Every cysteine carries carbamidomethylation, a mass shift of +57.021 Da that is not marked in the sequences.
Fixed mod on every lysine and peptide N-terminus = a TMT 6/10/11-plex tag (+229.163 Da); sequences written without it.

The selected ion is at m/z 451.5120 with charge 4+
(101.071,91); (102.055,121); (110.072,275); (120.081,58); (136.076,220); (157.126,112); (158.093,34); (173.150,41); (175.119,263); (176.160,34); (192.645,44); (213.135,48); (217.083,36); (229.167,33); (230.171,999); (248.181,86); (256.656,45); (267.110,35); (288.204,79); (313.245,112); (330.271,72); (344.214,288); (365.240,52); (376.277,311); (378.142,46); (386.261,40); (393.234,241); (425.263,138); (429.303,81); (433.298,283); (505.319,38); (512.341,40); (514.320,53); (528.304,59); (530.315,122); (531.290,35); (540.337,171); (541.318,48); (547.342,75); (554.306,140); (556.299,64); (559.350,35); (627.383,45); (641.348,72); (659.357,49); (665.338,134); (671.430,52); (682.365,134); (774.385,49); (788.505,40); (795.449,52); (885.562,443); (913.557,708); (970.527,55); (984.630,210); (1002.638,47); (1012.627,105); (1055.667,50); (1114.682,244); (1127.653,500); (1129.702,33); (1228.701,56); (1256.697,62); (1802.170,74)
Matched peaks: [(376.277, "y1 +K"), (433.298, "y2 +G"), (547.342, "y3 +N"), (393.234, "b1 +Y"), (556.299, "b2 +Y"), (913.557, "b3 +K"), (1012.627, "b4 +V"), (1127.653, "b5 +D"), (1256.697, "b6 +E"), (530.315, "y3-17"), (659.357, "y4-17"), (774.385, "y5-17"), (365.240, "a1"), (528.304, "a2"), (885.562, "a3"), (984.630, "a4"), (1228.701, "a6"), (102.055, "E immonium"), (136.076, "Y immonium"), (230.171, "cleaved tag")]
Candidates, best first:
1. YYKVDENGK, very strong, 99%
Mods: only the fixed ones | Mass error: +0.3 ppm | Intensity explained: 56% | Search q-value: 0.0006 | Protein match: Ubiquitin-ribosomal protein eS31 fusion protein (RPS27A, P62979) | Organism: Homo sapiens | Observed mass: 1802.019 Da | Order taken from the database: none

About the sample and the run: Sample species: Homo sapiens. The enzyme used for digestion was trypsin. Tandem mass spectra were obtained on Q Exactive HF-X. Processing: isotope clusters collapsed and converted to charge 1; other peaks left as measured.